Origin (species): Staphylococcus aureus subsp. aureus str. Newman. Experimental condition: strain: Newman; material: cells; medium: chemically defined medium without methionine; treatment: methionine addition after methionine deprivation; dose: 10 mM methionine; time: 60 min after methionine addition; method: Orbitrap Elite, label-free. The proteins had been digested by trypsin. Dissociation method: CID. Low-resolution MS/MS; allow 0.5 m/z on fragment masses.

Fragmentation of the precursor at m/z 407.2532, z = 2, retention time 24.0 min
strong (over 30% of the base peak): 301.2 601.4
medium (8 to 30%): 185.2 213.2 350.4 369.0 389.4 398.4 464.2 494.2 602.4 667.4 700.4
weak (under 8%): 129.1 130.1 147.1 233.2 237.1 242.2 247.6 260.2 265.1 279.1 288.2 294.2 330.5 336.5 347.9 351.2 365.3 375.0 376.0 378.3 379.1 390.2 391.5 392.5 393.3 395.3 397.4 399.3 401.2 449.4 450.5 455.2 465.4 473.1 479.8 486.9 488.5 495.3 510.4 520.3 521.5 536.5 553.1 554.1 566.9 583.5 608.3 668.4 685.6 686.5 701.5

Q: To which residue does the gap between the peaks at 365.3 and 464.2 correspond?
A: A difference of 98.9 is observed; it matches valine (V), residue mass 99.1.

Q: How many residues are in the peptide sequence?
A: Number of residues: 7.

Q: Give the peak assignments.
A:
147.1 y1
294.2 y2
365.3 y3
464.2 y4
601.4 y5
301.2 y5^2+
700.4 y6
213.2 b2
449.4 b4
520.3 b5
667.4 b6
185.2 a2
398.4 precursor-H2O^2+
465.4 y4 13C
521.5 b5 13C
602.4 y5 13C
668.4 b6 13C
701.5 y6 13C

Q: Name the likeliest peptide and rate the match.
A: IVHVAFK, firm

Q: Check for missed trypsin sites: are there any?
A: Zero.

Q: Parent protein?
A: 3-isopropylmalate dehydrogenase (leuB, P65100), residues 165 to 171.

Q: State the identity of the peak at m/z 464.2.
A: The identity of the m/z 464.2 peak is y4: the last 4 residues (VAFK), charge 1+.